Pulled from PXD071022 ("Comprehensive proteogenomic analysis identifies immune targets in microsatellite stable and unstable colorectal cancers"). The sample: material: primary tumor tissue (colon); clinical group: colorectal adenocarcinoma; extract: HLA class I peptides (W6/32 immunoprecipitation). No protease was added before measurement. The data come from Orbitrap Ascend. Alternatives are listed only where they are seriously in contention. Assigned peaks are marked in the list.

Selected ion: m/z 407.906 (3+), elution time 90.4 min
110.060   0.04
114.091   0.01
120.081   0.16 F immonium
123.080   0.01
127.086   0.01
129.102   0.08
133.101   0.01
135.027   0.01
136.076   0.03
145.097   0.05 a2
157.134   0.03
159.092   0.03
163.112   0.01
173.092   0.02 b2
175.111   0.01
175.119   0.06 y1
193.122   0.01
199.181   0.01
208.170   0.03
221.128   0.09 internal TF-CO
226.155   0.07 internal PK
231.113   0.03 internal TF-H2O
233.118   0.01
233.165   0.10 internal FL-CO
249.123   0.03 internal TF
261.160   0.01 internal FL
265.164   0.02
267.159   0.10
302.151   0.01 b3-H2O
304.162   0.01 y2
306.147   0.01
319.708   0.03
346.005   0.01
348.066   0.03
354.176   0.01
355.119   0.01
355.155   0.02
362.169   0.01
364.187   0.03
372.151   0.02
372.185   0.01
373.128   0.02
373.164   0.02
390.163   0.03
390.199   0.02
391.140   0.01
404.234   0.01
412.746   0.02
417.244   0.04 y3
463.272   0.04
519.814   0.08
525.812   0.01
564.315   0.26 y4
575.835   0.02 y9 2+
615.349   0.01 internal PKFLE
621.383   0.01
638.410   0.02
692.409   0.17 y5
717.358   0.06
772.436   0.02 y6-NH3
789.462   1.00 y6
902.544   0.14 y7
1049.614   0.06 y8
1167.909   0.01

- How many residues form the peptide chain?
  A total of 10 residues.

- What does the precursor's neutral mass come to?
  Taking the proton mass 1.00728 off the m/z and then multiplying by 3 gives 1220.696 Da.

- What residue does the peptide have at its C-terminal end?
  It is arginine (R).

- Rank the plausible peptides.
  ATFLPKFLER
Confidence: 0.99